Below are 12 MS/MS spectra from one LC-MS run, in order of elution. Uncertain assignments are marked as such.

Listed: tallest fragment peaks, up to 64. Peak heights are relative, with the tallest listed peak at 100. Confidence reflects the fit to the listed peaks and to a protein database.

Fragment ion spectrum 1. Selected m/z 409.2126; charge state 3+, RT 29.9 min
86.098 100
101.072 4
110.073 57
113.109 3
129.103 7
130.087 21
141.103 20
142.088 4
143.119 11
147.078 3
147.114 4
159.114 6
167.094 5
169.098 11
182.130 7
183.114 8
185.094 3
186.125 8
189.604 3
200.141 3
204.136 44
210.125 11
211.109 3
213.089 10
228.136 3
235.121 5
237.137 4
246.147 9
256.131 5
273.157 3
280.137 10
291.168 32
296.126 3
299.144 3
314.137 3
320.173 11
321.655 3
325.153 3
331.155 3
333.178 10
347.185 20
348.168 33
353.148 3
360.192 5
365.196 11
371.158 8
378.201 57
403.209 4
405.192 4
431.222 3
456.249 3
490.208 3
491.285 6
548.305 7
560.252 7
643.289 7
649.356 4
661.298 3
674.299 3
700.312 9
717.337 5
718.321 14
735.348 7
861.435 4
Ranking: no reliable match

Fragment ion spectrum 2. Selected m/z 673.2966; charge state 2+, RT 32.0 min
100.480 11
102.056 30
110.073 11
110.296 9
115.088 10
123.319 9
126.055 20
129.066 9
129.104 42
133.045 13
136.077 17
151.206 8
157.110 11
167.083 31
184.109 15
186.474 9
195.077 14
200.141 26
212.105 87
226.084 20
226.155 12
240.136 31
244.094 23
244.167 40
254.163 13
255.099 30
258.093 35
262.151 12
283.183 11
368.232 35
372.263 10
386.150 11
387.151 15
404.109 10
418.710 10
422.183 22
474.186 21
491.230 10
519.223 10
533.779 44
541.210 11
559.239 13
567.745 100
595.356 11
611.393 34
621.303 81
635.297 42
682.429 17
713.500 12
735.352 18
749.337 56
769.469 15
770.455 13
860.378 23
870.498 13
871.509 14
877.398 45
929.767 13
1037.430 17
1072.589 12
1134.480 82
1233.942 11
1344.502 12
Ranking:
  PNPC(cam)QNGGVC(cam)SR, 99%
Molecular formula: C51H84N20O19S2
Bonds covered: 7 of 11
Annotation:
* 262.151 = y2
* 422.183 = y3
* 635.297 = y6
* 749.337 = y7
* 877.398 = y8
* 1037.430 = y9
* 519.223 = y9 2+
* 1134.480 = y10
* 567.745 = y10 2+
* 212.105 = b2
* 157.110 = y1-H2O
* 860.378 = y8-NH3
* 559.239 = y10-NH3 2+
* 195.077 = b2-NH3
* 184.109 = a2
* 386.150 = int. PC(cam)Q
* 133.045 = imm(C(cam))

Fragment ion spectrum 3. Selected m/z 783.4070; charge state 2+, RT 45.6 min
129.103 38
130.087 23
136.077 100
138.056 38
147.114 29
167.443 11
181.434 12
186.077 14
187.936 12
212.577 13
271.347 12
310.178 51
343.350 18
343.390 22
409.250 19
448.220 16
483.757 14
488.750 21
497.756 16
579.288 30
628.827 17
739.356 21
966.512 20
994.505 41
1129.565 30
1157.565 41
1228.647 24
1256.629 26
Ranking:
  (cam)-SRKESYSVYVYK, 25%
  SRK(cam)ESYSVYVYK, 10%
  something unlisted, 65%
Annotation under the best match:
* 147.114 = y1
* 310.178 = y2
* 409.250 = y3
* 448.220 = b7 2+
* 994.505 = b8
* 497.756 = b8 2+
* 1157.565 = b9
* 579.288 = b9 2+
* 1256.629 = b10
* 628.827 = b10 2+
* 129.103 = y1-H2O
* 130.087 = y1-NH3
* 488.750 = b8-H2O 2+
* 966.512 = a8
* 1228.647 = a10
* 136.077 = imm(Y)

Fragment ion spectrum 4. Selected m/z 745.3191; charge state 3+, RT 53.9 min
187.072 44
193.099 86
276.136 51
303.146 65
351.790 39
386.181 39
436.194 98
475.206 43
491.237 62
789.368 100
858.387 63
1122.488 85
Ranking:
  (cam)-YRNPSNC(cam)YGEESNAVC(cam)EK, 40%
  something unlisted, 60%
Annotation:
* 436.194 = y3
* 1122.488 = y10
* 491.237 = b3
* 789.368 = b6
* 475.206 = b7 2+
* 386.181 = b6-H2O 2+
* 193.099 = a1
* 187.072 = int. GE

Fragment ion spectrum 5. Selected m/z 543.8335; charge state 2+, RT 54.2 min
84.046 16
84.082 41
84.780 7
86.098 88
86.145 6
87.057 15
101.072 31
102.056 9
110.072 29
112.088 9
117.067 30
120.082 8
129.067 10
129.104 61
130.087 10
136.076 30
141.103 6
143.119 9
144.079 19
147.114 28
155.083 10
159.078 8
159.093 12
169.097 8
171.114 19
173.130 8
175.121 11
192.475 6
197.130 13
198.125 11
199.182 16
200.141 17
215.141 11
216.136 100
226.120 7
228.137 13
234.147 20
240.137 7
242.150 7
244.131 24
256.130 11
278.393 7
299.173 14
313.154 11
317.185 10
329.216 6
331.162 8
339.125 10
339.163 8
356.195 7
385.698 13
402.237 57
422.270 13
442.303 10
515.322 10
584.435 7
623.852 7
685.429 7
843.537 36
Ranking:
  (cam)-SVSIKIPASK, 70%
  something unlisted, 30%
Annotation:
* 147.114 = y1
* 234.147 = y2
* 402.237 = y4
* 515.322 = y5
* 843.537 = y8
* 422.270 = y8 2+
* 244.131 = b2
* 331.162 = b3
* 685.429 = b6
* 129.104 = y1-H2O
* 130.087 = y1-NH3
* 226.120 = b2-H2O
* 313.154 = b3-H2O
* 117.067 = a1
* 216.136 = a2
* 141.103 = int. PA-CO
* 159.078 = int. AS
* 169.097 = int. PA
* 256.130 = int. PAS
* 442.303 = int. SIKI
* 84.082 = imm(K-NH3)
* 86.098 = imm(L/I)

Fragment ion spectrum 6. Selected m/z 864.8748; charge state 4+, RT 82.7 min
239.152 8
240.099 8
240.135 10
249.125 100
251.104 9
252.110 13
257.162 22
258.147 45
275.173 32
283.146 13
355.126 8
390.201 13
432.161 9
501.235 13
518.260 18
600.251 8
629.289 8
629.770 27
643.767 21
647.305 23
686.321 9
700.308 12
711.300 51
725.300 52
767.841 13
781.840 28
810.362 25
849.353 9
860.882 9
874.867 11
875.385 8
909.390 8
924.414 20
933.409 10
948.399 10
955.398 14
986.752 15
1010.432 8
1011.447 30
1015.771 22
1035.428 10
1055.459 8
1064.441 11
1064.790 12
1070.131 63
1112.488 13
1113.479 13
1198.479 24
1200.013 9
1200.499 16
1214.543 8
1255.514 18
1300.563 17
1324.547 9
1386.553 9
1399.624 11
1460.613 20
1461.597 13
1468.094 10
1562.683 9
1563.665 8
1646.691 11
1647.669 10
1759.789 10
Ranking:
  TFYSC(cam)TTEGRQDGH(cam)LWC(cam)STTSNYEQDQK, 45%
  TFYSC(cam)TTE(cam)GRQDGHLWC(cam)STTSNYEQDQK, 15%
  TFYSC(cam)TTEGRQD(cam)GHLWC(cam)STTSNYEQDQK, 10%
  something unlisted, 30%
Annotation under the best match:
* 275.173 = y2
* 390.201 = y3
* 518.260 = y4
* 647.305 = y5
* 810.362 = y6
* 924.414 = y7
* 1011.447 = y8
* 1112.488 = y9
* 1300.563 = y11
* 1460.613 = y12
* 1646.691 = y13
* 1759.789 = y14
* 1399.624 = y23 2+
* 933.409 = y23 3+
* 986.752 = y24 3+
* 1015.771 = y25 3+
* 1070.131 = y26 3+
* 249.125 = b2
* 849.353 = b14 2+
* 257.162 = y2-H2O
* 258.147 = y2-NH3
* 501.235 = y4-NH3
* 629.289 = y5-H2O
* 1113.479 = b18-H2O 2+
* 1461.597 = b24-NH3 2+
* 251.104 = int. YS
* 252.110 = int. GH(cam)

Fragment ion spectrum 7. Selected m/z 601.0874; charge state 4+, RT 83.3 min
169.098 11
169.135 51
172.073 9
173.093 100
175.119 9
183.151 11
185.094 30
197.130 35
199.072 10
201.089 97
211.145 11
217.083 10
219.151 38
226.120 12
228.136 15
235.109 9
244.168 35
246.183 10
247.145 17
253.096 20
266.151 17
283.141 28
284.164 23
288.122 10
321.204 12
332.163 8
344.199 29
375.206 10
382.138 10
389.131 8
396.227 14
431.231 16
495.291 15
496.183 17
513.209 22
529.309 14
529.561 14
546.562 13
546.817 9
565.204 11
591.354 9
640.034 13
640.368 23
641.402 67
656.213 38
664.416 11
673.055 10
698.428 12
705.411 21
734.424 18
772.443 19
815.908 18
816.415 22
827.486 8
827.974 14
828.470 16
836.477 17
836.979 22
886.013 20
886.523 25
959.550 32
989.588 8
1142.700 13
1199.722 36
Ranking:
  AESPVFVQTDKPIYK(cam)PGQIVK, 70%
  something unlisted, 30%
Annotation:
* 246.183 = y2
* 244.168 = y4 2+
* 641.402 = y6
* 321.204 = y6 2+
* 989.588 = y8
* 495.291 = y8 2+
* 1199.722 = y10
* 664.416 = y11 2+
* 772.443 = y13 2+
* 836.477 = y14 2+
* 886.013 = y15 2+
* 959.550 = y16 2+
* 640.034 = y16 3+
* 673.055 = y17 3+
* 705.411 = y18 3+
* 529.309 = y18 4+
* 734.424 = y19 3+
* 201.089 = b2
* 288.122 = b3
* 827.486 = y14-H2O 2+
* 827.974 = y14-NH3 2+
* 173.093 = a2
* 169.135 = int. PV-CO
* 183.151 = int. PI-CO
* 185.094 = int. SP
* 197.130 = int. PV
* 199.072 = int. ES-H2O
* 211.145 = int. PI
* 217.083 = int. ES
* 219.151 = int. VF-CO
* 228.136 = int. VQ
* 247.145 = int. VF
* 266.151 = int. SPV-H2O
* 283.141 = int. PGQ
* 284.164 = int. SPV
* 344.199 = int. PVF
* 375.206 = int. FVQ
* 396.227 = int. PGQI
* 431.231 = int. SPVF
* 529.561 = y18 4+ iso1
* 640.368 = y16 3+ iso1
* 828.470 = y14-NH3 2+ iso1
* 836.979 = y14 2+ iso1

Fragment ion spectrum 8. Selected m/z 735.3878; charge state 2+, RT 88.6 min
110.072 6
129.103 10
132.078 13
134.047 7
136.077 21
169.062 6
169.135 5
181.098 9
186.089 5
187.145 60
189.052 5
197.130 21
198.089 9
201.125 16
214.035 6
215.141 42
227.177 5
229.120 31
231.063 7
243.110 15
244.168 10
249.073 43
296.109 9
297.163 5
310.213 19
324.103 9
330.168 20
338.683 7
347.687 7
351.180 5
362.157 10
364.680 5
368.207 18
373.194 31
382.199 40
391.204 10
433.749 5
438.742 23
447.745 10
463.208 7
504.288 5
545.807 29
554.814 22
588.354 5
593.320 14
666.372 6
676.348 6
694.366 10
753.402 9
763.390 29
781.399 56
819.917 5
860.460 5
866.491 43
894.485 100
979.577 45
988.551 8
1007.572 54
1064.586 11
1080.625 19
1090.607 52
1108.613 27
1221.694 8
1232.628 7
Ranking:
  (cam)-GPRPQTSLLTLDD, 70%
  something unlisted, 30%
Annotation:
* 134.047 = y1
* 249.073 = y2
* 362.157 = y3
* 463.208 = y4
* 368.207 = b3
* 593.320 = b5
* 694.366 = b6
* 347.687 = b6 2+
* 781.399 = b7
* 391.204 = b7 2+
* 894.485 = b8
* 447.745 = b8 2+
* 1007.572 = b9
* 504.288 = b9 2+
* 1108.613 = b10
* 554.814 = b10 2+
* 1221.694 = b11
* 231.063 = y2-H2O
* 351.180 = b3-NH3
* 338.683 = b6-H2O 2+
* 763.390 = b7-H2O
* 382.199 = b7-H2O 2+
* 438.742 = b8-H2O 2+
* 1090.607 = b10-H2O
* 545.807 = b10-H2O 2+
* 666.372 = a6
* 753.402 = a7
* 866.491 = a8
* 979.577 = a9
* 1080.625 = a10
* 187.145 = int. LT-CO
* 197.130 = int. LT-H2O
* 201.125 = int. SL
* 215.141 = int. LT
* 227.177 = int. LL
* 229.120 = int. LD
* 330.168 = int. TLD

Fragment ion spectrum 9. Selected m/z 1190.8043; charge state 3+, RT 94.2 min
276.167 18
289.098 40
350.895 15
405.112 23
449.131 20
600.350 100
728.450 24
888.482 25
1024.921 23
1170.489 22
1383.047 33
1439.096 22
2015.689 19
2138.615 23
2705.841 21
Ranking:
  C(cam)QC(cam)DELC(cam)TYYQSC(cam)C(cam)ADYM(ox)EQC(cam)KPQVTR selected as M+1, 90%
Molecular formula: C142H217N41O53S7
Bonds covered: 9 of 26
Annotation:
* 276.167 = y2
* 600.350 = y5
* 728.450 = y6
* 888.482 = y7
* 1024.921 = y16 2+
* 1170.489 = y18 2+
* 1439.096 = y22 2+
* 289.098 = b2
* 449.131 = b3
* 405.112 = int. C(cam)DE

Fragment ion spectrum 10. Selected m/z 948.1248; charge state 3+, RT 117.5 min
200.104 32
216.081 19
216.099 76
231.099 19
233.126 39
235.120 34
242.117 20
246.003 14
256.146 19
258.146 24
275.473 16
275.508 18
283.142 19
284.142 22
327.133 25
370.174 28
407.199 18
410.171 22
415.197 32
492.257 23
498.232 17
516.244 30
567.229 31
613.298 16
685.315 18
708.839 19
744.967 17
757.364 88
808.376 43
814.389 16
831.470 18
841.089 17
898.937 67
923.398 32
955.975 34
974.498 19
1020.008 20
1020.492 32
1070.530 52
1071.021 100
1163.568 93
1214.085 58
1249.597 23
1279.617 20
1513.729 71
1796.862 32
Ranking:
  SGAQATWTEVSWPH(cam)EKVDGALC(cam)LDK, 15%
  SGAQATWTEVSWPHEK(cam)VDGALC(cam)LDK, 10%
  something unlisted, 75%
Annotation under the best match:
* 955.975 = y16 2+
* 1020.492 = y17 2+
* 1071.021 = y18 2+
* 216.099 = b3
* 415.197 = b5
* 516.244 = b6
* 327.133 = b4-NH3
* 498.232 = b6-H2O

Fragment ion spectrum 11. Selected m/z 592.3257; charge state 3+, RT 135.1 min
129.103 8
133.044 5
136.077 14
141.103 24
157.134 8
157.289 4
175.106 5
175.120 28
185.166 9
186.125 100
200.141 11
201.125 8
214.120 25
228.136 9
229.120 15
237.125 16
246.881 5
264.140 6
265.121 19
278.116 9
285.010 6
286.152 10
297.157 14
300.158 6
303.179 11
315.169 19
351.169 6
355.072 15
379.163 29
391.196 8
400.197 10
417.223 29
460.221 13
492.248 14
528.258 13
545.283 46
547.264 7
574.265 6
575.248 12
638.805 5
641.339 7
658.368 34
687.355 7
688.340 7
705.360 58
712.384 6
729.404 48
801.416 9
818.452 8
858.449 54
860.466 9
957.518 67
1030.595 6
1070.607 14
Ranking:
  (cam)-GVTYNIIVEALQNQR, 55%
  something unlisted, 45%
Annotation:
* 175.120 = y1
* 303.179 = y2
* 417.223 = y3
* 545.283 = y4
* 658.368 = y5
* 729.404 = y6
* 858.449 = y7
* 957.518 = y8
* 1070.607 = y9
* 214.120 = b2
* 315.169 = b3
* 705.360 = b6
* 818.452 = b7
* 286.152 = y2-NH3
* 400.197 = y3-NH3
* 528.258 = y4-NH3
* 641.339 = y5-NH3
* 712.384 = y6-NH3
* 297.157 = b3-H2O
* 460.221 = b4-H2O
* 574.265 = b5-H2O
* 575.248 = b5-NH3
* 687.355 = b6-H2O
* 688.340 = b6-NH3
* 801.416 = b7-NH3
* 186.125 = a2
* 200.141 = int. NI-CO
* 201.125 = int. VT
* 228.136 = int. NI
* 229.120 = int. VE
* 237.125 = int. TY-CO
* 265.121 = int. TY
* 278.116 = int. YN
* 300.158 = int. VEA
* 379.163 = int. TYN
* 492.248 = int. TYNI
* 136.077 = imm(Y)

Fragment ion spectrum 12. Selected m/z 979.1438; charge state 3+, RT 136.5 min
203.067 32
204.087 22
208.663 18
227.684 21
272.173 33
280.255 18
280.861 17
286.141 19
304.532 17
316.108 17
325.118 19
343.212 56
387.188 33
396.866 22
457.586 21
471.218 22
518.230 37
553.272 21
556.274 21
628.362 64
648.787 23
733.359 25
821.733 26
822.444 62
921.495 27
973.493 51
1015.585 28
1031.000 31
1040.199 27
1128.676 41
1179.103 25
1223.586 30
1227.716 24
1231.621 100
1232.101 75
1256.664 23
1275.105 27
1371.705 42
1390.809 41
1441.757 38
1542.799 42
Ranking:
  TGLDSPTGFDSSDITANSFTVH(cam)WVAPR, 40%
  something unlisted, 60%
Annotation:
* 272.173 = y2
* 343.212 = y3
* 628.362 = y5
* 822.444 = y6
* 921.495 = y7
* 1256.664 = y10
* 1441.757 = y12
* 1542.799 = y13
* 1231.621 = y22 2+
* 1275.105 = y23 2+
* 387.188 = b4
* 553.272 = b6-H2O
* 286.141 = int. GLD
* 518.230 = int. PTGFD

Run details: Sample: Mus musculus. Sample conditions: strain: AML12; material: extracellular vesicles from hepatocyte conditioned medium; genotype: wild type; medium: serum-free medium; time: 48 h conditioning; extract: ultracentrifugation EV pellet. The digestion used trypsin. Measured on Q Exactive.